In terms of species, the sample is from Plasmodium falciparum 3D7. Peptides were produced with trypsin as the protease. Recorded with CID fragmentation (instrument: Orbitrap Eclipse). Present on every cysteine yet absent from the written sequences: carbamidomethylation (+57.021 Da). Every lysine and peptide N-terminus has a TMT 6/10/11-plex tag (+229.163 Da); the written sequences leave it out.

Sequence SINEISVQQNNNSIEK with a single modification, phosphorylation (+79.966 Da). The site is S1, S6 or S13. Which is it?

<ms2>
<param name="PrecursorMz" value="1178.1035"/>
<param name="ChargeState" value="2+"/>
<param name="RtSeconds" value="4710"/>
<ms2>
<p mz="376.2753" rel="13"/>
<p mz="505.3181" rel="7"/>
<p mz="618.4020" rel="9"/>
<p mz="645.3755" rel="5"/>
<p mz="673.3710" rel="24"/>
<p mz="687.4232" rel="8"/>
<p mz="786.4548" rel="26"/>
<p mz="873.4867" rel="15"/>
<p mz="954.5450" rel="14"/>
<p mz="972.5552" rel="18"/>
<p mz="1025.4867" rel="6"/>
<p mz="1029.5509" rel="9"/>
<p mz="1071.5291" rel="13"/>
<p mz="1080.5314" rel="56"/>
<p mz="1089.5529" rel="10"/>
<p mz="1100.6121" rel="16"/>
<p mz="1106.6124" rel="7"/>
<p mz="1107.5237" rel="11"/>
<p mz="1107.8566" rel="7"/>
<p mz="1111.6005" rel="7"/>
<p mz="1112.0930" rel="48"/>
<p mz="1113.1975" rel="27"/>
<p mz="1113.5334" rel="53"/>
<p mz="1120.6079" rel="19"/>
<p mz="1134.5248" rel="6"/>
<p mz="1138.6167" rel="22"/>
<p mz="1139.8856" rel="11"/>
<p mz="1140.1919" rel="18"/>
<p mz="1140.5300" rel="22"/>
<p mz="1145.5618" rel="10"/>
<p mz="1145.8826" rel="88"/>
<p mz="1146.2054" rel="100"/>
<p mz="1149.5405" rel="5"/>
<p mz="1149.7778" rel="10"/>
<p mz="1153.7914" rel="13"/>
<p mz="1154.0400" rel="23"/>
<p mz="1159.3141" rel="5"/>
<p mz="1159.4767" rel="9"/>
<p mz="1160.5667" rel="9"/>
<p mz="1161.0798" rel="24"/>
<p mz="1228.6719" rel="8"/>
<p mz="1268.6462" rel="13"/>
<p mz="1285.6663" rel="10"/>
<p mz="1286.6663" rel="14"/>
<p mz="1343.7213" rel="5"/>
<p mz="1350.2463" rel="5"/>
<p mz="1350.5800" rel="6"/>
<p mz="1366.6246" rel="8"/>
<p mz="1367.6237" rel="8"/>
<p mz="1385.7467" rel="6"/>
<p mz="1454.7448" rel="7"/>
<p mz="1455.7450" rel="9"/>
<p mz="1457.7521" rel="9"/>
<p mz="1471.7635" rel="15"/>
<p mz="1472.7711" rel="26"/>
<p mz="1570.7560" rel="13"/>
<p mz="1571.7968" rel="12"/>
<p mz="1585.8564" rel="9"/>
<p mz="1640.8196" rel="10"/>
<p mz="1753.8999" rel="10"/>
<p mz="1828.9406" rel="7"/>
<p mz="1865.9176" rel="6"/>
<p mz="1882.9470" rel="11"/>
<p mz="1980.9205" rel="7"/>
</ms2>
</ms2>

Compatible with b(6) at 873.4867, b(7) at 972.5552 and b(8) at 1100.6121: S13. Not compatible: S6. Checked against b(4) at 673.3710, b(5) at 786.4548 and b(7) at 972.5552: S13 fits, no fit for S1. SINEISVQQNNNS[+79.9663]IEK, with S13 as the site.

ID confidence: 99%
Peak labels: 376.28 is y(1) | 505.32 is y(2) | 618.40 is y(3) | 645.38 is a(4) | 673.37 is b(4) | 687.42 is y(4)-H3PO4 | 786.45 is b(5) | 873.49 is b(6) | 954.55 is b(7)-H2O | 972.56 is b(7) | 1029.55 is y(7)-H3PO4 | 1100.61 is b(8) | 1228.67 is b(9) | 1285.67 is y(9)-H3PO4 | 1286.67 is y(9)-H3PO4 isotope | 1366.62 is y(9)-NH3 | 1367.62 is y(9)-NH3 isotope | 1471.76 is y(11)-H3PO4 | 1472.77 is y(11)-H3PO4 isotope